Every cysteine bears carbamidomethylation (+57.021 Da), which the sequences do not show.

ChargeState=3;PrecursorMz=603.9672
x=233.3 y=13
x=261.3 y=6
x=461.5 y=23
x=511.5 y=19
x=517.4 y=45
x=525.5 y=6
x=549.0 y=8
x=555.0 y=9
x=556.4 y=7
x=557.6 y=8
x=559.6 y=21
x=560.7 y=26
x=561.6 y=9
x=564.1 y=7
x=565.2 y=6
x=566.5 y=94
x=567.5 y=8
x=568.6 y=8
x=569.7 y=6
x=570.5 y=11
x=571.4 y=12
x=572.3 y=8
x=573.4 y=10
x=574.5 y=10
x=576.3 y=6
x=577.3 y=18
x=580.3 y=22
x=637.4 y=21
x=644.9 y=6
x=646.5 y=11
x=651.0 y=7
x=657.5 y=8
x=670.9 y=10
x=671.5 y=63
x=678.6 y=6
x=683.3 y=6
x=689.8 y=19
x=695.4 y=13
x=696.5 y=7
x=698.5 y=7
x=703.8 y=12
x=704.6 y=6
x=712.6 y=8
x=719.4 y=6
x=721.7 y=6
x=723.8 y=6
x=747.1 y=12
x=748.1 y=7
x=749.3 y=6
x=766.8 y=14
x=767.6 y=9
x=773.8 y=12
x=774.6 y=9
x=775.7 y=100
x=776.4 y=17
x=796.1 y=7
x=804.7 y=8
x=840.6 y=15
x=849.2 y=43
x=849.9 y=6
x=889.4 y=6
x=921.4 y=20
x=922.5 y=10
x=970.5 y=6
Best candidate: IFGSNKNKPEDYQGGR - 99%
Mods: none
Formula: C78H120N24O26
Protein: Protein disulfide-isomerase A6 (PDIA6, A6QNL5)
Measured neutral mass: 1808.880 Da
Residues the ladder does not order: K6-N7, P9-E10, Y12-R16
Ion assignments: 233.3 -> a2; 261.3 -> b2; 461.5 -> y8(2+); 517.4 -> y14(3+); 525.5 -> y9(2+); 566.5 -> y15(3+); 573.4 -> y10-H2O(2+); 580.3 -> y5; 637.4 -> y11-H2O(2+); 646.5 -> y11(2+); 695.4 -> y6; 696.5 -> y6+i; 703.8 -> y12(2+); 747.1 -> y13(2+); 775.7 -> y14(2+); 849.2 -> y15(2+); 889.4 -> b8; 921.4 -> y8; 922.5 -> y8+i

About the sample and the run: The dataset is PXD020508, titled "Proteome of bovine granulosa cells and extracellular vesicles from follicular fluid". The sample is from Bos taurus. Recorded for this sample: material: granulosa cells; setting: small antral follicles 3-6 mm; extract: SDS-PAGE 10 bands, in-gel trypsin digest. Protein cleavage by trypsin. The instrument used was LTQ Orbitrap Velos. Fragment tolerance: 0.5 m/z.